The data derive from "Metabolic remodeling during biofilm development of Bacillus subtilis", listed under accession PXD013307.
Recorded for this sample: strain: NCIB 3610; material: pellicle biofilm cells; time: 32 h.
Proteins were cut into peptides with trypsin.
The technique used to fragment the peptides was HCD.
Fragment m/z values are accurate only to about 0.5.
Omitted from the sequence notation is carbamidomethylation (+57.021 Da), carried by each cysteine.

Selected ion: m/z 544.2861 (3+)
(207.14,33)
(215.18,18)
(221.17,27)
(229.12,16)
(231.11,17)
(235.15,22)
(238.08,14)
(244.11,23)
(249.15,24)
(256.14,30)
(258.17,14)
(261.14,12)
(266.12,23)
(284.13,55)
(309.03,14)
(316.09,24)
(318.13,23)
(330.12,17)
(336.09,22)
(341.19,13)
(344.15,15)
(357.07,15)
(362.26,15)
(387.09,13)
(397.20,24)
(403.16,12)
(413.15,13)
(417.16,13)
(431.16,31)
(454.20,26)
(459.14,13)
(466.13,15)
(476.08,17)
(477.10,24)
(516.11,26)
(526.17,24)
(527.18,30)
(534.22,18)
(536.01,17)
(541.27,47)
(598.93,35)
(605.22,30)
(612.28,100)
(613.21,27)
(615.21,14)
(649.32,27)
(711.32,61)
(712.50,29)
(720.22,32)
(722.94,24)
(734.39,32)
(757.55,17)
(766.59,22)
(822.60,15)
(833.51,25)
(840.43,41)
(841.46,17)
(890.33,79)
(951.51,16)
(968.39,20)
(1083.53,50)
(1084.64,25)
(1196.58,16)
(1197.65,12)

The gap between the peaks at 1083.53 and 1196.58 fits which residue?
Delta = 113.05; match: leucine or isoleucine (L/I) (residue mass 113.08).

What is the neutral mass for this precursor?
Evaluating 3 × (m/z − 1.00728) gives 1629.836 Da.

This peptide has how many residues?
A total of 15 residues.

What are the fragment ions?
[(284.13, "y2 +HK"), (397.20, "y3 +L"), (454.20, "y4 +G"), (541.27, "y5 +S"), (612.28, "y6 +A"), (711.32, "y7 +V"), (238.08, "y7+++"), (840.43, "y8 +E"), (968.39, "y9 +Q"), (1083.53, "y10 +D"), (1196.58, "y11 +L"), (598.93, "y11++"), (649.32, "y12++ +T"), (722.94, "y13++ +F"), (766.59, "y14++ +S"), (266.12, "y2-H2O"), (757.55, "y14-H2O++"), (316.09, "b3-H2O"), (417.16, "b4-H2O"), (613.21, "y6 13C"), (712.50, "y7 13C"), (841.46, "y8 13C"), (1084.64, "y10 13C"), (1197.65, "y11 13C")]

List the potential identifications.
VSFTLDQEVASGLHK (0.99)